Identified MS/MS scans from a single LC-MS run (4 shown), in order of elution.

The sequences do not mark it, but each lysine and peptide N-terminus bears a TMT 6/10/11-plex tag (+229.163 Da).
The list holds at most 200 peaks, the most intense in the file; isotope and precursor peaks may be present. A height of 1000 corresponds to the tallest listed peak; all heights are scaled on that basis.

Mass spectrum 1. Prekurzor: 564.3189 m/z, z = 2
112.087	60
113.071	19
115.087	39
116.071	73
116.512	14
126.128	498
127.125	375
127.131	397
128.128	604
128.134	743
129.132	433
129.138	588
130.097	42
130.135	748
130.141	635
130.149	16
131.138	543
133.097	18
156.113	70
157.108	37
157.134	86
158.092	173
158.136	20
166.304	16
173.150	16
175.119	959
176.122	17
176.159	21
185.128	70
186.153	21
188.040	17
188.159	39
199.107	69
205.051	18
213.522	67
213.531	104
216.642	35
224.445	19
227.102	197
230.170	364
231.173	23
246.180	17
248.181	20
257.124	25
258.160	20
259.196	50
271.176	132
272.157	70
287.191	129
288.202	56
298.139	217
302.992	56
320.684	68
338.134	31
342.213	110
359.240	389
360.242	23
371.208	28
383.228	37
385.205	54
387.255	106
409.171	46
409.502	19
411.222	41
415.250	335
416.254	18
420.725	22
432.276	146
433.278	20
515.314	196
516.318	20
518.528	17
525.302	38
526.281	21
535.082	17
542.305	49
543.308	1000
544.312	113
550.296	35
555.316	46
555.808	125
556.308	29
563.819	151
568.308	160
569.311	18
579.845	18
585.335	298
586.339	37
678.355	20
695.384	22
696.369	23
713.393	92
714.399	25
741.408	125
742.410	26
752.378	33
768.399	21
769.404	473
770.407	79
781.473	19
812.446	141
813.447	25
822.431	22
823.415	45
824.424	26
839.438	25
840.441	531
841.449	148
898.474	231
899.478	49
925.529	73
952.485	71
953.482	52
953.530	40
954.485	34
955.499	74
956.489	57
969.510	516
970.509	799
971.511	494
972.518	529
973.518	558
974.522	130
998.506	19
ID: GQQPEAIR, 0.99
Assigned peaks: immonium R-NH3 112.09, reporter 126.13, reporter 127.13, reporter 127.13, reporter 128.13, reporter 128.13, reporter 129.13, reporter 129.14, reporter 130.14, reporter 130.14, reporter 131.14, y1-H2O+ 157.11, internal-AI-CO 157.13, y1-NH3+ 158.09, internal-AI-CO isotope 158.14, y1+ 175.12, y1+ isotope 176.12, internal-AI 185.13, internal-PE-CO 199.11, internal-PE 227.10, intact tag 230.17, intact tag isotope 231.17, internal-QQ 257.12, a1+ 259.20, y2-NH3+ 271.18, b1+ 287.19, y2+ 288.20, internal-PEA 298.14, y3-NH3+ 342.21, y3+ 359.24, y3+ isotope 360.24, a2+ 387.26, internal-PEAI 411.22, b2+ 415.25, b2+ isotope 416.25, a3+ 515.31, a3+ isotope 516.32, b3-H2O+ 525.30, b3-NH3+ 526.28, b3+ 543.31, b3+ isotope 544.31, precursor-H2O++ 555.32, precursor-NH3++ 555.81, precursor-NH3++ isotope 556.31, y5-NH3+ 568.31, y5-NH3+ isotope 569.31, y5+ 585.34, y5+ isotope 586.34, y6-H2O+ 695.38, y6-NH3+ 696.37, y6+ 713.39, y6+ isotope 714.40, a5+ 741.41, a5+ isotope 742.41, b5-NH3+ 752.38, b5+ 769.40, b5+ isotope 770.41, a6+ 812.45, a6+ isotope 813.45, b6-H2O+ 822.43, b6-NH3+ 823.42, b6-NH3+ isotope 824.42, b6+ 840.44, b6+ isotope 841.45, a7+ 925.53, b7+ 953.53

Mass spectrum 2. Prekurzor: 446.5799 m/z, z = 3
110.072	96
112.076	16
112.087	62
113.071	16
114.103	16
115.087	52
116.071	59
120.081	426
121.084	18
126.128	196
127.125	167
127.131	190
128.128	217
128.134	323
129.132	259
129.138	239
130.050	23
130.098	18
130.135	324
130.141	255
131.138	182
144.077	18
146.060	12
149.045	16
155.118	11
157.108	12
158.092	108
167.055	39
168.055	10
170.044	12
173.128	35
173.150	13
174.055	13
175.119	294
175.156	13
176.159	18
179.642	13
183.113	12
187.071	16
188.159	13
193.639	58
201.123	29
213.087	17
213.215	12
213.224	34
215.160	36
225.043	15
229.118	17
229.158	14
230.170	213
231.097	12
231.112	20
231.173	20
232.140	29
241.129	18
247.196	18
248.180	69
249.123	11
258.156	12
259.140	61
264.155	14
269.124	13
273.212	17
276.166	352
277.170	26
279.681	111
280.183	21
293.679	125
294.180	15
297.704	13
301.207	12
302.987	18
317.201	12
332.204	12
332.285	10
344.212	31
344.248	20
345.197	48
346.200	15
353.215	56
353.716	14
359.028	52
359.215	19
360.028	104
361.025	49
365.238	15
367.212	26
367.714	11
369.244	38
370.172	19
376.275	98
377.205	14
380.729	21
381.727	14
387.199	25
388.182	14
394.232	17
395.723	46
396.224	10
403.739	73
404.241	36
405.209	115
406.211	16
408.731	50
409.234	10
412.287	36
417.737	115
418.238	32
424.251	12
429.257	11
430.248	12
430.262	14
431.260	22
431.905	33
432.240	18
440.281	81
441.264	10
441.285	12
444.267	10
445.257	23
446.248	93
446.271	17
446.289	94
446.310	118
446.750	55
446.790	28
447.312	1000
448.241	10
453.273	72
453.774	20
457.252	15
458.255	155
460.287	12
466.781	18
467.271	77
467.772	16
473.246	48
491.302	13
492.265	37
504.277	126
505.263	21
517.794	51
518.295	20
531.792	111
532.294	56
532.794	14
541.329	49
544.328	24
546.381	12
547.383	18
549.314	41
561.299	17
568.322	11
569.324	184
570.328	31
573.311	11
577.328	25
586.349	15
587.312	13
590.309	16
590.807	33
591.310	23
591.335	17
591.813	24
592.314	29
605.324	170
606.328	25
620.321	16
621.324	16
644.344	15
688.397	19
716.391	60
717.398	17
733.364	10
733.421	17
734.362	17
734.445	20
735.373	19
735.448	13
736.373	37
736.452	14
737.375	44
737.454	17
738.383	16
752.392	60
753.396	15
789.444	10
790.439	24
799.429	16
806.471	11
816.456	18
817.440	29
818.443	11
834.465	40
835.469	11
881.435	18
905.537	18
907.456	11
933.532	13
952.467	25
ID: RAEFTVETR, 0.99
Assigned peaks: immonium R-NH3 112.09, immonium F 120.08, immonium F isotope 121.08, reporter 126.13, reporter 127.13, reporter 127.13, reporter 128.13, reporter 128.13, reporter 129.13, reporter 129.14, reporter 130.14, reporter 130.14, reporter 131.14, y1-H2O+ 157.11, y1-NH3+ 158.09, internal-TV-CO 173.13, y1+ 175.12, internal-TV-H2O 183.11, b1++ 193.64, internal-TV 201.12, internal-ET-H2O 213.09, internal-VE 229.12, b2++ 229.16, intact tag 230.17, internal-ET 231.10, internal-FT-H2O 231.11, intact tag isotope 231.17, internal-FT 249.12, y2-H2O+ 258.16, y2-NH3+ 259.14, y2+ 276.17, y2+ isotope 277.17, b3++ 293.68, b3++ isotope 294.18, b4++ 367.21, b4++ isotope 367.71, y3-H2O+ 387.20, y3-NH3+ 388.18, y3+ 405.21, y3+ isotope 406.21, b5-H2O++ 408.73, b5-H2O++ isotope 409.23, b5++ 417.74, b5++ isotope 418.24, b2-NH3+ 440.28, b2-NH3+ isotope 441.29, b6++ 467.27, b6++ isotope 467.77, y4+ 504.28, b7++ 531.79, b7++ isotope 532.29, b7++ 2nd isotope 532.79, b3-NH3+ 569.32, b3-NH3+ isotope 570.33, b8-H2O++ 573.31, b3+ 586.35, y5-H2O+ 587.31, y5+ 605.32, y5+ isotope 606.33, b4-NH3+ 716.39, b4-NH3+ isotope 717.40, b4+ 733.42, y6-NH3+ 735.37, y6+ 752.39, y6+ isotope 753.40, a5+ 806.47, b5-H2O+ 816.46, b5-NH3+ 817.44, b5-NH3+ isotope 818.44, b5+ 834.47, b5+ isotope 835.47, y7+ 881.44, a6+ 905.54, b6+ 933.53, y8+ 952.47

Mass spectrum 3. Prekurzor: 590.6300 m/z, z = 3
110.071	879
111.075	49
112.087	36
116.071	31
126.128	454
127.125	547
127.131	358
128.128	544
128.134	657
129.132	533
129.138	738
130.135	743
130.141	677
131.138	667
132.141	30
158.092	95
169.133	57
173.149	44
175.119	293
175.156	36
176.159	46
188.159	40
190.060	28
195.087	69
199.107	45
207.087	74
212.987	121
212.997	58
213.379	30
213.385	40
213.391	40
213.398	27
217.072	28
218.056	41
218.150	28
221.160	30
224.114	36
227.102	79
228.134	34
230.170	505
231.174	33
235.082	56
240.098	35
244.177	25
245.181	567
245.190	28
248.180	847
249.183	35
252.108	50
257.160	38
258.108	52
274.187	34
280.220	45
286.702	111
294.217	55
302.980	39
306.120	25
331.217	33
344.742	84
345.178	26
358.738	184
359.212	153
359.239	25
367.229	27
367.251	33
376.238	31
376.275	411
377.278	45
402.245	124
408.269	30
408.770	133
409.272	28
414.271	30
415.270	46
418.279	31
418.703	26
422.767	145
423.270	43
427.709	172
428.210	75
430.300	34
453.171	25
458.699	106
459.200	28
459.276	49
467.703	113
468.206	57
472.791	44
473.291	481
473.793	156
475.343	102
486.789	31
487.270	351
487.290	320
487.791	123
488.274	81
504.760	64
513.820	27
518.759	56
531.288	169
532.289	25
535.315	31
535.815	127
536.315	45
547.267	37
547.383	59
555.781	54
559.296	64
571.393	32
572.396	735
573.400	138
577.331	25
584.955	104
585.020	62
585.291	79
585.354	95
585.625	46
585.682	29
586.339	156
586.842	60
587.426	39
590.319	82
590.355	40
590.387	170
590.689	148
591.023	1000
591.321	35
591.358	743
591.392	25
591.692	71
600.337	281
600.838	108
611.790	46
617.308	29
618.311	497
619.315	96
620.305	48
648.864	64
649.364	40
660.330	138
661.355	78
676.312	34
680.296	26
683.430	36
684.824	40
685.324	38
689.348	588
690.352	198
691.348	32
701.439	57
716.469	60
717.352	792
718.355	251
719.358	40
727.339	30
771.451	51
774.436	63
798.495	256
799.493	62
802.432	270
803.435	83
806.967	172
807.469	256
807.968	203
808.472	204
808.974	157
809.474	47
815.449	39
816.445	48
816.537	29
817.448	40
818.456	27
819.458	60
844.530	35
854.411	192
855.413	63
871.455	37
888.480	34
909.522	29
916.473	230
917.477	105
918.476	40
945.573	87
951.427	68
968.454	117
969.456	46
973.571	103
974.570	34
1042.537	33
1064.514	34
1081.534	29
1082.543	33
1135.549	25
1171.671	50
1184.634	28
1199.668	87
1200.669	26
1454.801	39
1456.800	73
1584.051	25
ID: EQMALNHGEEQVR, 0.99
Assigned peaks: immonium H 110.07, immonium H isotope 111.08, immonium R-NH3 112.09, reporter 126.13, reporter 127.13, reporter 127.13, reporter 128.13, reporter 128.13, reporter 129.13, reporter 129.14, reporter 130.14, reporter 130.14, reporter 131.14, reporter isotope 132.14, y1-NH3+ 158.09, y1+ 175.12, intact tag 230.17, intact tag isotope 231.17, y2-NH3+ 257.16, y2+ 274.19, a1+ 331.22, b1+ 359.21, y3+ 402.25, y7-H2O++ 418.70, y7++ 427.71, y7++ isotope 428.21, internal-HGEE 453.17, a2+ 459.28, b2+ 487.27, b2+ isotope 488.27, b7-NH3++ 518.76, y4+ 531.29, y4+ isotope 532.29, b8-NH3++ 547.27, b8++ 555.78, precursor-NH3+++ 584.96, precursor-NH3+++ isotope 585.29, precursor-NH3+++ 2nd isotope 585.63, b9-NH3++ 611.79, b3+ 618.31, b3+ isotope 619.32, b9++ 620.31, y5+ 660.33, a4+ 661.36, b10-NH3++ 676.31, b10++ 684.82, b10++ isotope 685.32, b4+ 689.35, b4+ isotope 690.35, y6+ 717.35, y6+ isotope 718.36, y6+ 2nd isotope 719.36, a5+ 774.44, b5+ 802.43, b5+ isotope 803.44, y7+ 854.41, y7+ isotope 855.41, a6+ 888.48, b6+ 916.47, b6+ isotope 917.48, b6+ 2nd isotope 918.48, y8-NH3+ 951.43, y8+ 968.45, y8+ isotope 969.46, y9-NH3+ 1064.51, y9+ 1081.53, y9+ isotope 1082.54, y10-NH3+ 1135.55
Probable co-eluting peptide: KEQEPEPVK [z=3] - y1+ 376.28, y2+ 475.34, y3+ 572.40, y4+ 701.44, b2+ 716.47, y5+ 798.50, b3+ 844.53, b4+ 973.57, y8+ 1184.63, b6+ 1199.67

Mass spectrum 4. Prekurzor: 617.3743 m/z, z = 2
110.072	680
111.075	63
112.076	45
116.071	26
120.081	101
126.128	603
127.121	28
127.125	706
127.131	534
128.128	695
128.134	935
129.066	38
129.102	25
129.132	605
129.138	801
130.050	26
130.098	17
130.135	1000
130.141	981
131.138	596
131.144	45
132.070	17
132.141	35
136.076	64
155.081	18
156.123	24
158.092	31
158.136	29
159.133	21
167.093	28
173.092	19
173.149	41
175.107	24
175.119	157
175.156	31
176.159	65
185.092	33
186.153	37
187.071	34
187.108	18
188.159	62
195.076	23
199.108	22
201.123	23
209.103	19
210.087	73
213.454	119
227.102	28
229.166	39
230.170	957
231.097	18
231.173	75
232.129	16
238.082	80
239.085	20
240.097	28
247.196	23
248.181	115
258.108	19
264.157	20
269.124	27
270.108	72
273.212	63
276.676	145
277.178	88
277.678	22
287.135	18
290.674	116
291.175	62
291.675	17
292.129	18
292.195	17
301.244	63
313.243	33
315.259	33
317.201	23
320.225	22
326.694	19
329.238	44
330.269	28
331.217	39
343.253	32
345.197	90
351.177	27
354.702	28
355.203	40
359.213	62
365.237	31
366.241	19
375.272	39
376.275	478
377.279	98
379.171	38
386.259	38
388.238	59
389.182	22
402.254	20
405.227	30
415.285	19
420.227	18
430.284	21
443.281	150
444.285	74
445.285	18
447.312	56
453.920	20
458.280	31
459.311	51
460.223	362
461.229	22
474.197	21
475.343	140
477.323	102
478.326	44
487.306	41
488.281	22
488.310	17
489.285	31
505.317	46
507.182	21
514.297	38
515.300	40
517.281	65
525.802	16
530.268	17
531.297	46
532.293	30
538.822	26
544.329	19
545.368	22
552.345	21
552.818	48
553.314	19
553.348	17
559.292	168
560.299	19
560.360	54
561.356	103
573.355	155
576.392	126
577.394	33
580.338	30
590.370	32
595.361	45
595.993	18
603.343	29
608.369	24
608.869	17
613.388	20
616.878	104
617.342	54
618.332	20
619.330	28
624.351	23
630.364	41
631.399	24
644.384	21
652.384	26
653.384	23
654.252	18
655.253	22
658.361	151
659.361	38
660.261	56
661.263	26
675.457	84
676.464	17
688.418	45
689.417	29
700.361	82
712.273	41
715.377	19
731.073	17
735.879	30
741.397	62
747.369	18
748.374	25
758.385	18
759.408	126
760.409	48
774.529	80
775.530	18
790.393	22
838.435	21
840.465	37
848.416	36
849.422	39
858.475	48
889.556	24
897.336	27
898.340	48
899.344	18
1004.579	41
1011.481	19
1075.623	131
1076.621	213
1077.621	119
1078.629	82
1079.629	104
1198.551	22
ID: DDVVTVK, 0.99
Assigned peaks: reporter 126.13, reporter 127.12, reporter 127.13, reporter 127.13, reporter 128.13, reporter 128.13, reporter 129.13, reporter 129.14, reporter 130.14, reporter 130.14, reporter 131.14, reporter 131.14, reporter isotope 132.14, intact tag 230.17, intact tag isotope 231.17, a1+ 317.20, b1+ 345.20, y1+ 376.28, y1+ isotope 377.28, b2+ 460.22, b2+ isotope 461.23, y2+ 475.34, a3+ 531.30, b3+ 559.29, b3+ isotope 560.30, y3+ 576.39, y3+ isotope 577.39, precursor-H2O++ 608.37, precursor-H2O++ isotope 608.87, a4+ 630.36, b4+ 658.36, b4+ isotope 659.36, y4+ 675.46, y4+ isotope 676.46, b5-H2O+ 741.40, b5+ 759.41, b5+ isotope 760.41, y5+ 774.53, y5+ isotope 775.53, b6-H2O+ 840.47, b6+ 858.48, y6+ 889.56

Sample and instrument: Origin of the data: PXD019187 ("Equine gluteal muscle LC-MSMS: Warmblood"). The sample was prepared from Equus caballus. Experimental condition: strain: Warmblood; material: gluteus medius muscle; mixed groups: myofibrillar myopathy and control horses in one TMT10 set; extract: RIPA buffer protein extract, tryptic peptides. The proteins had been digested by trypsin. The data come from Q Exactive HF.